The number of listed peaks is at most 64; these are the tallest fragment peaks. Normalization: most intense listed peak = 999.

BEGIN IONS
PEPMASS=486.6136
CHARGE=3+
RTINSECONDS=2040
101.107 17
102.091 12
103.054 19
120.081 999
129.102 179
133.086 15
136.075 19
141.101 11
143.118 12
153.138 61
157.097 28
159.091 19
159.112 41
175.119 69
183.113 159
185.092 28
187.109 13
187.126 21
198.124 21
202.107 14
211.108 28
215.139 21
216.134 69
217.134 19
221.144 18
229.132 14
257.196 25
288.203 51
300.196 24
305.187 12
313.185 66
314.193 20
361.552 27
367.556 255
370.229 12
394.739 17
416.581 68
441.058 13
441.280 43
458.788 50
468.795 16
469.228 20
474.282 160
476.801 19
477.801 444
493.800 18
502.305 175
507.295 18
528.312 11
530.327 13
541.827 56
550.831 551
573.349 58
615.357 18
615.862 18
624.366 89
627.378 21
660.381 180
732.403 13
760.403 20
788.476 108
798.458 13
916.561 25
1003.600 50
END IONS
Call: (-17.03)-QVFPSKKSVWLR
Estimated confidence: almost certain
Modifications: cyclisation to pyroglutamate on the N-terminus | Chemical formula: C70H108N18O16 | Calculated monoisotopic mass: 1456.8191 Da | Cleavages seen: 10 of 11 | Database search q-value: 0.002 | Neutral mass: 1456.819 Da | Stretches of unproven order: Q1-V2
Assignments:
mz,ion
120.08,F immonium
550.83,y9++
367.56,y9+++
660.38,y5
502.31,y8++
474.28,y3
183.11,a2
788.48,y6
624.37,y10++
175.12,y1
216.13,int(SK)
416.58,y10+++
313.19,int(PSK)
573.35,y4
541.83,y9-H2O++
288.20,y2
458.79,y7++
1003.60,y8
441.28,int(PSKK)
159.11,int(SV-CO)
185.09,int(PS)
211.11,b2
157.10,int(PS-CO)
257.20,int(KK)
198.12,int(SK-H2O)
627.38,int(PSKKSV)
159.09,W immonium
615.86,y10-H2O++ 13C
615.36,y10-H2O++
394.74,y6++
101.11,K immonium
229.13,y3-NH3++
187.11,int(SV)
528.31,int(PSKKS)

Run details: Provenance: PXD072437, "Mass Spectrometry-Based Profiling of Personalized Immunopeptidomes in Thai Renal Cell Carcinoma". Sample: Homo sapiens. Conditions of this sample: material: kidney tumour tissue; clinical group: renal cell carcinoma; extract: HLA class I immunopeptides (W6/32 immunoprecipitation); fraction: 5. Note that the peptides were measured with no protease digestion. The mass spectrometer was Q Exactive HF.